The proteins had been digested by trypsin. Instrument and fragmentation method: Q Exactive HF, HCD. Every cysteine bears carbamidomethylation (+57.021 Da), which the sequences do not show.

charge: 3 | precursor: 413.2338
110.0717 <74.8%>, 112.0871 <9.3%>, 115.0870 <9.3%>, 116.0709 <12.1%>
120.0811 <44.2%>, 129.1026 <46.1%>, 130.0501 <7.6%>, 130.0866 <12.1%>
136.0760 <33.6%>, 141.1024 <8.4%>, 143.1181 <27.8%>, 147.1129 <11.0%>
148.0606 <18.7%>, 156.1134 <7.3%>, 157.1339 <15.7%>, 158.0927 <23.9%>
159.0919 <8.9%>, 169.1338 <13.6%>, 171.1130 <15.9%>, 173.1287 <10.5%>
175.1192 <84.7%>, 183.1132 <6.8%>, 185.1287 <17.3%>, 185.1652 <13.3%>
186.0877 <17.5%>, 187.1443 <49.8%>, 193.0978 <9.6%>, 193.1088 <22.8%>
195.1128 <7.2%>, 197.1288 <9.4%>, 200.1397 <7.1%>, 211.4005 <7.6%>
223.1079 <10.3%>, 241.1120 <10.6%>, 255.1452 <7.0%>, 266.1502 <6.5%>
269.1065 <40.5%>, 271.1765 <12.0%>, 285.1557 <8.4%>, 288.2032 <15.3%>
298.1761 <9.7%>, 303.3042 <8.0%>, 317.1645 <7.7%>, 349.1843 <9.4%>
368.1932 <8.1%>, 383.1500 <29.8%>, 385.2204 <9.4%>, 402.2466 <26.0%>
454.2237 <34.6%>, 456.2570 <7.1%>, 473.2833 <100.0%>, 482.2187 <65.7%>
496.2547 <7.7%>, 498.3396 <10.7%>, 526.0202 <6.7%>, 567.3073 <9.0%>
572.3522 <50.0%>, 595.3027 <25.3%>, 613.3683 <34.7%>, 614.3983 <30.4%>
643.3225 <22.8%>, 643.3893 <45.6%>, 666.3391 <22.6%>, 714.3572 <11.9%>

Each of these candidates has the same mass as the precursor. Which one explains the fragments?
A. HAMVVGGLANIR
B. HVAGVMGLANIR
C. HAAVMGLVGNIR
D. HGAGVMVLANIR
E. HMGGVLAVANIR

HMGGVLAVANIR, candidate E. Matched b and y ions: 6 for A, 6 for B, 3 for C, 4 for D and 11 for E.

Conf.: 99%
Ion assignments:
  175.1192 y1
  288.2032 y2
  402.2466 y3
  473.2833 y4
  572.3522 y5
  643.3893 y6
  269.1065 b2
  383.1500 b4
  482.2187 b5
  595.3027 b6
  666.3391 b7
  158.0927 y1-NH3
  271.1765 y2-NH3
  385.2204 y3-NH3
  456.2570 y4-NH3
  241.1120 a2
  454.2237 a5
  567.3073 a6
  143.1181 int. AV-CO
  157.1339 int. LA-CO
  171.1130 int. AV
  185.1287 int. LA
  186.0877 int. AN
  285.1557 int. VAN
  110.0717 imm(H)
  112.0871 imm(R-NH3)